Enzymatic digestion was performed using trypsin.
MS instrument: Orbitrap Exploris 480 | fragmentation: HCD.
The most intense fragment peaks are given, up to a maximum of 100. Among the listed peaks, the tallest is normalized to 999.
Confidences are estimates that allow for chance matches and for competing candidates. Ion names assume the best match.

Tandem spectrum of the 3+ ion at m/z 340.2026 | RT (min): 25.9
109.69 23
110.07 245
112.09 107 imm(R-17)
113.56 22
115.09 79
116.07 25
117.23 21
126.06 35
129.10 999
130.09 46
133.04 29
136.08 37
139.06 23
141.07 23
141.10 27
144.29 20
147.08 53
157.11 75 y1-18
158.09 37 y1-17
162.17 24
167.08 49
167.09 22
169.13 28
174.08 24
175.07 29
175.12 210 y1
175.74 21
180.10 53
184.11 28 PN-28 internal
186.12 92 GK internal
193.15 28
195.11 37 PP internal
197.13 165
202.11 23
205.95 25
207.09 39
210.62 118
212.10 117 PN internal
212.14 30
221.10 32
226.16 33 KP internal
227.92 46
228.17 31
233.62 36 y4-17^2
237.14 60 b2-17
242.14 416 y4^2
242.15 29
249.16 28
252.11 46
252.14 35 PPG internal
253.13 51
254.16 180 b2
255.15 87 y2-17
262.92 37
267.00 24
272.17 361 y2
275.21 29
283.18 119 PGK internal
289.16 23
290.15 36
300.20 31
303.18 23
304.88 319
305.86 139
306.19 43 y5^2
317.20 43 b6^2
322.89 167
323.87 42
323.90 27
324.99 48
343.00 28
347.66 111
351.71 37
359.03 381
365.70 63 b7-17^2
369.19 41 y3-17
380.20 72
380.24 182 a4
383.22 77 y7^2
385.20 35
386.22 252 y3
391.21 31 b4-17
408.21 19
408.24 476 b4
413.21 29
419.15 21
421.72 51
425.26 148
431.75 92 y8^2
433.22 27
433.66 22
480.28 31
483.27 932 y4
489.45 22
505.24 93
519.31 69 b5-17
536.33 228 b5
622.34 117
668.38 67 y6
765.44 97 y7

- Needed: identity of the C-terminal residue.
  Arginine, symbol R.

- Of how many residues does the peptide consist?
  Length: 9 residues.

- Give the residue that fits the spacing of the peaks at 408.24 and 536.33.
  A residue mass of 128.09, that of lysine (K), matches the observed gap of 128.09.

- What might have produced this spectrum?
  RPPGKPNPR
Estimated probability: 99%
Could also be: none